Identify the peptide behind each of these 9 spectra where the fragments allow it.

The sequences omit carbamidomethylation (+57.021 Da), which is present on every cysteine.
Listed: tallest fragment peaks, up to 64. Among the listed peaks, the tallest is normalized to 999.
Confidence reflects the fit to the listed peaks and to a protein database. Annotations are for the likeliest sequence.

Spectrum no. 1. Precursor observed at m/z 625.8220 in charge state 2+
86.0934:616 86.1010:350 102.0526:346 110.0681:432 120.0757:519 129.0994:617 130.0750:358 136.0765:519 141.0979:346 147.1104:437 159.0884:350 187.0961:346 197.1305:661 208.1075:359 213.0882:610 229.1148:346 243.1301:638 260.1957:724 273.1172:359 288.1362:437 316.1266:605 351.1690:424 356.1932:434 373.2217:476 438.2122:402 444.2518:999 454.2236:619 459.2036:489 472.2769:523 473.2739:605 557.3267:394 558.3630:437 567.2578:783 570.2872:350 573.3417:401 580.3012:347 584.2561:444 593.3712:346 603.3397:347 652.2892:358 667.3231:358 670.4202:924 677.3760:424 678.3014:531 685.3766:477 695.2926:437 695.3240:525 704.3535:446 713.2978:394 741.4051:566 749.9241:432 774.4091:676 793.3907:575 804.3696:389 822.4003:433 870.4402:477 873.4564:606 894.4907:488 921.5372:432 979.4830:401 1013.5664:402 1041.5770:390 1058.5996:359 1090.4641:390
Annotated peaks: none
Call: unknown

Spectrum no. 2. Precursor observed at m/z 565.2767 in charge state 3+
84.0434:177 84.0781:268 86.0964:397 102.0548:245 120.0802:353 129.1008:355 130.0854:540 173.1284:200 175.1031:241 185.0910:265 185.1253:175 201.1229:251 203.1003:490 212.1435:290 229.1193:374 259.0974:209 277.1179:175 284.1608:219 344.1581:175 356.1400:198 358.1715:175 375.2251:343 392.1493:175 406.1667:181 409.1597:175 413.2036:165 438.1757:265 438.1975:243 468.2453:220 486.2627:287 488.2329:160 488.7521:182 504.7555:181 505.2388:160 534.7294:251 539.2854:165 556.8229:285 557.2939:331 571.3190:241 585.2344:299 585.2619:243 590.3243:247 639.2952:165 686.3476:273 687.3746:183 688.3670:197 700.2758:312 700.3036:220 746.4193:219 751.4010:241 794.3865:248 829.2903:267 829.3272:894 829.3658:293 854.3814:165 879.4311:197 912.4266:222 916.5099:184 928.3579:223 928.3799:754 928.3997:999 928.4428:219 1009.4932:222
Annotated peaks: none
Call: unknown

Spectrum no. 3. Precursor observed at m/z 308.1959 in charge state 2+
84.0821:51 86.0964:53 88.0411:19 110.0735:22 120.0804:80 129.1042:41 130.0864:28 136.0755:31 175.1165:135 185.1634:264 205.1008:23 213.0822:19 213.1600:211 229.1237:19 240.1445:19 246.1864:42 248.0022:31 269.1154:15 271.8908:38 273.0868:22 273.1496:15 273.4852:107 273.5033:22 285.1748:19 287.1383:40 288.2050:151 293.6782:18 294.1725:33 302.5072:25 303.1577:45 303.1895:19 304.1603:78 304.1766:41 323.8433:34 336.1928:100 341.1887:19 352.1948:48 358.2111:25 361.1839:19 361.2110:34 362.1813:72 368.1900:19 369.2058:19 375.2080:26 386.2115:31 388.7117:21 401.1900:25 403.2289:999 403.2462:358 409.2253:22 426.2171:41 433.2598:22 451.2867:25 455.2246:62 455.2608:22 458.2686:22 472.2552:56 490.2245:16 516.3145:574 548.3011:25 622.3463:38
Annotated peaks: none
Call: no peptide assigned

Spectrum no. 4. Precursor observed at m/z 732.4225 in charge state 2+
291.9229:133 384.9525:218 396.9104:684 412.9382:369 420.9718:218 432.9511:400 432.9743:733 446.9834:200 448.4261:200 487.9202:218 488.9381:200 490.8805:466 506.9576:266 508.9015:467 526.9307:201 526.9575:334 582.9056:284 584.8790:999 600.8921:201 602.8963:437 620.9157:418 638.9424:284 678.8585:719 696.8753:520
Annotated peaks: none
Call: no reliable match

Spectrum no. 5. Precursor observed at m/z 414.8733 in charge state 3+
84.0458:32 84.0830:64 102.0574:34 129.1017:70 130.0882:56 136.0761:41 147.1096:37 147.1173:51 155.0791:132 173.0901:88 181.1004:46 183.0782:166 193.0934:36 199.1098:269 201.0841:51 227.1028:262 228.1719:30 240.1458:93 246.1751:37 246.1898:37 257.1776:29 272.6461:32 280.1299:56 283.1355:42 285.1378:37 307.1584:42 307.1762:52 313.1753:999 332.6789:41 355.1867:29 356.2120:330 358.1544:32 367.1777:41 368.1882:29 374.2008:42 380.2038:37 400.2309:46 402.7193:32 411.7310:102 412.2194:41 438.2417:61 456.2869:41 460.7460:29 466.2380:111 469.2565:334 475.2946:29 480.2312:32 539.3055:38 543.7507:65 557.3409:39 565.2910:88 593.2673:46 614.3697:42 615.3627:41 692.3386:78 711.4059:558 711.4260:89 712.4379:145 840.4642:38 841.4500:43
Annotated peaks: none
Call: unassigned

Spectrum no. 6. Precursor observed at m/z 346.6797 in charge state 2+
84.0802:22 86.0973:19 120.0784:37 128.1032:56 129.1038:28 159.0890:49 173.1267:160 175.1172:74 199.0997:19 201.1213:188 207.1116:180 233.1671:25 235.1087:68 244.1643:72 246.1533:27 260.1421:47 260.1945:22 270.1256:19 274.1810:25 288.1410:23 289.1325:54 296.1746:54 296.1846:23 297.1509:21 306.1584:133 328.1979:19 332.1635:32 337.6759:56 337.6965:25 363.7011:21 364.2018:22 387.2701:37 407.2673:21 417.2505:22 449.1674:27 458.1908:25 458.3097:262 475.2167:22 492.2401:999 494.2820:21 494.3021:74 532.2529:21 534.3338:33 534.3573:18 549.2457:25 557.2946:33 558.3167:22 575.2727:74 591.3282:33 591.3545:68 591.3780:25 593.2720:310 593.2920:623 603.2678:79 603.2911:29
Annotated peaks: none
Call: none found

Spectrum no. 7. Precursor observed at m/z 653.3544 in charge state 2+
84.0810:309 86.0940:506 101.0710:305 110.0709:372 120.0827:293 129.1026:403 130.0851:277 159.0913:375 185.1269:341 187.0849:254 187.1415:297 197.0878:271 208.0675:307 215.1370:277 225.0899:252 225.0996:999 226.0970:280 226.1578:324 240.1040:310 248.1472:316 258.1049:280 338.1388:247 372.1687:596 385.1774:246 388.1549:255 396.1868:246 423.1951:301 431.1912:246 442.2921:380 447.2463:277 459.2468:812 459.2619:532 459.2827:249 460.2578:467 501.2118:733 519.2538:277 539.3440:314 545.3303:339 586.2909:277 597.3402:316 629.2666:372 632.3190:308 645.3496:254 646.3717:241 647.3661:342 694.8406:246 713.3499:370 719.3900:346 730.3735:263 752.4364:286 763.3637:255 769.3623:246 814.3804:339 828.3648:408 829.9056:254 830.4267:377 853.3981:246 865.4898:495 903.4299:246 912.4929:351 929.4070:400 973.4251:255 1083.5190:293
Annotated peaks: none
Call: unidentified

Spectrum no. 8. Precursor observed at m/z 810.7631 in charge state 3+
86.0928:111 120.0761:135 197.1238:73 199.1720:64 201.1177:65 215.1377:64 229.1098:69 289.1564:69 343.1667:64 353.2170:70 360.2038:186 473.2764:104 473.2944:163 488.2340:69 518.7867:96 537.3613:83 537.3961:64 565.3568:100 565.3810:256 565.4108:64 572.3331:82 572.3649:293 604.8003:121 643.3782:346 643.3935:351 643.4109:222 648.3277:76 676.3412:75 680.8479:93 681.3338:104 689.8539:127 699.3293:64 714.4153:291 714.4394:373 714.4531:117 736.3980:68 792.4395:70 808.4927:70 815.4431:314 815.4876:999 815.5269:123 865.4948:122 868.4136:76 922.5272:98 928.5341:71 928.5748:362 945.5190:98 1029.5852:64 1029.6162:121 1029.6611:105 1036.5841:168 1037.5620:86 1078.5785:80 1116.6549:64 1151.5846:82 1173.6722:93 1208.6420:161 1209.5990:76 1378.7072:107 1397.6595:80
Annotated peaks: none
Call: unidentified

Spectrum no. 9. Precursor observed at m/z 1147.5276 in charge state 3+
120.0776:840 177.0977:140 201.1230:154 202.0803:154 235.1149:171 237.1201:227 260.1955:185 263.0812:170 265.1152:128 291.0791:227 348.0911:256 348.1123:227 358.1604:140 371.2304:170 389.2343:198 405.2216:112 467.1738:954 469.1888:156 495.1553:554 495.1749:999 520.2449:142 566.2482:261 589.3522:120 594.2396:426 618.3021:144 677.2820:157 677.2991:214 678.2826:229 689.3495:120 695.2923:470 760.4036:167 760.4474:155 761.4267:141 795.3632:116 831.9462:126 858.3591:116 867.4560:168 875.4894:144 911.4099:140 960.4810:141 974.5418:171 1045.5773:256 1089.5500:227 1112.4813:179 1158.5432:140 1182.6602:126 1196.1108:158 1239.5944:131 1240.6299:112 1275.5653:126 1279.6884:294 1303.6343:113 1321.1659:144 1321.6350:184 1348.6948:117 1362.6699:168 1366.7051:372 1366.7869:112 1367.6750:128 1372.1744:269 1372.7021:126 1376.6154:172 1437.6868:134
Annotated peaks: none
Call: no reliable match

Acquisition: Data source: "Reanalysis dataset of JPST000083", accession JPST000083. The biological source of the sample is Homo sapiens. Deep proteome profiling of a human induced pluripotent stem cell line by single-shot LC-MS/MS on a two-meter monolithic silica C18 capillary column without prefractionation. there are no experimental groups. The protease here was trypsin. Run on TripleTOF 5600.